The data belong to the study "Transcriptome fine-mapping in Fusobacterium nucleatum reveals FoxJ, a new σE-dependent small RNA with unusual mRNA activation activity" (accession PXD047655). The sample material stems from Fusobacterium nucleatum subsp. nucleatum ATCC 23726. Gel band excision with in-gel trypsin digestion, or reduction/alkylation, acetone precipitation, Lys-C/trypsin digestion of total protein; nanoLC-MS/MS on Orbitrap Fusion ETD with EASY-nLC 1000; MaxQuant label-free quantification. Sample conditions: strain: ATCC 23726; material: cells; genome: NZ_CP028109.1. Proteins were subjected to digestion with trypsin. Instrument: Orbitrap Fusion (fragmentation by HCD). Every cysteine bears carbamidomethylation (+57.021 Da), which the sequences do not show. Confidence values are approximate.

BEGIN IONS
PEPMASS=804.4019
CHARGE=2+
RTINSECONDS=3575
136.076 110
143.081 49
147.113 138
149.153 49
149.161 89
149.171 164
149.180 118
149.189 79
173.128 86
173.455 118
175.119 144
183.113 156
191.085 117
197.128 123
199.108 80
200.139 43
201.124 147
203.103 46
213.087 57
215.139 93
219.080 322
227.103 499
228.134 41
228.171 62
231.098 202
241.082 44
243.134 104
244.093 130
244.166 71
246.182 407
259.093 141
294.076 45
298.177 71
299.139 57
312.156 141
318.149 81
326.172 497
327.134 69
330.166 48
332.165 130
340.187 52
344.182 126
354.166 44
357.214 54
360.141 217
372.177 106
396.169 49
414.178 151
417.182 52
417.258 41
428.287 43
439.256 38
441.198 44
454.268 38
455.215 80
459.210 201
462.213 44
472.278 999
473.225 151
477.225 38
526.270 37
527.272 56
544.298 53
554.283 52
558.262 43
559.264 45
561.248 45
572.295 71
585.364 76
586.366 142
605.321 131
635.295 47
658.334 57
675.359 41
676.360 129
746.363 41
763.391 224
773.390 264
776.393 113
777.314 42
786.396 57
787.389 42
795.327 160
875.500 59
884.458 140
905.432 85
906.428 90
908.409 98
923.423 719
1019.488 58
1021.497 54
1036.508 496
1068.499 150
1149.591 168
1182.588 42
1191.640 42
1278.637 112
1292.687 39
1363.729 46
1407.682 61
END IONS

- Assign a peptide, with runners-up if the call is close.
  VTEELICSAGMNRK
Match confidence: 99%
Other possibilities: none found

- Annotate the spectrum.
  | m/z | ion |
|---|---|
| 147.113 | y(1) |
| 417.258 | y(3) |
| 605.321 | y(5) |
| 676.360 | y(6) |
| 763.391 | y(7) |
| 923.423 | y(8) |
| 462.213 | y(8)++ |
| 1036.508 | y(9) |
| 1149.591 | y(10) |
| 1278.637 | y(11) |
| 1407.682 | y(12) |
| 201.124 | b(2) |
| 330.166 | b(3) |
| 459.210 | b(4) |
| 572.295 | b(5) |
| 746.363 | y(7)-NH3 |
| 1019.488 | y(9)-NH3 |
| 183.113 | b(2)-H2O |
| 312.156 | b(3)-H2O |
| 441.198 | b(4)-H2O |
| 554.283 | b(5)-H2O |
| 173.128 | a(2) |
| 544.298 | a(5) |
| 354.166 | EEL-H2O internal |
| 360.141 | TEE internal |
| 372.177 | EEL internal |
| 473.225 | TEEL internal |

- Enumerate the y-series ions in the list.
  y1, y3, y5, y6, y7, y8, y9, y10, y11 and y12.

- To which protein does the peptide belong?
  AlwI restriction endonuclease (HMPREF0397_1779, D5REZ4), residues 218 to 231.

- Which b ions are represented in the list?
  b2, b3, b4 and b5.